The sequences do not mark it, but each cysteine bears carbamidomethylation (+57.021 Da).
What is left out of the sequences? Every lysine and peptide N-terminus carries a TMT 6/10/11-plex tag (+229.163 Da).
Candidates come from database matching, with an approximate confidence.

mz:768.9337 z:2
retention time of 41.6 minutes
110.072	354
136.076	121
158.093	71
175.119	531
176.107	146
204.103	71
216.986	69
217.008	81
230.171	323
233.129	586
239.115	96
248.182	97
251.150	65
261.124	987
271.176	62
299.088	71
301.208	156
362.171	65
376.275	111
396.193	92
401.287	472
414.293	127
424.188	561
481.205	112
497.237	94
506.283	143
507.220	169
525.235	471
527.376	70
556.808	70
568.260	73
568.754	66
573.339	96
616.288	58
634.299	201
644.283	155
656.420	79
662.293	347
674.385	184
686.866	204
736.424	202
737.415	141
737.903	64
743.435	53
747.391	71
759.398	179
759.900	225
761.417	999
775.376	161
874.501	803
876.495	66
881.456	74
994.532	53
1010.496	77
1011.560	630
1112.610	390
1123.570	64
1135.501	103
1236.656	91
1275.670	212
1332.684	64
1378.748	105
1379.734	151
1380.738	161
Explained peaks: y1+ (175.119) | y7+ (881.456) | y8+ (1010.496) | y9+ (1123.570) | y10+ (1236.656) | b1+ (301.208) | b2+ (414.293) | b3+ (527.376) | b4+ (656.420) | y1-NH3+ (158.093) | y8-NH3++ (497.237) | Y immonium (136.076) | cleaved tag (230.171)
Sequence: ALIESYQNLTR, probability 90%
Monoisotopic mass: 1535.8510 Da; Precursor error: +1.2 ppm; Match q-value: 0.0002; Taxon: Rattus norvegicus; Order not fixed by the main ion series: S5-T10

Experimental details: The sample is from Rattus norvegicus. Sample details: material: adenohypophysis; multiplexed conditions: negative control and GnRH (gonadorelin) treated. The protease used was trypsin. Measured on Q Exactive HF (HCD).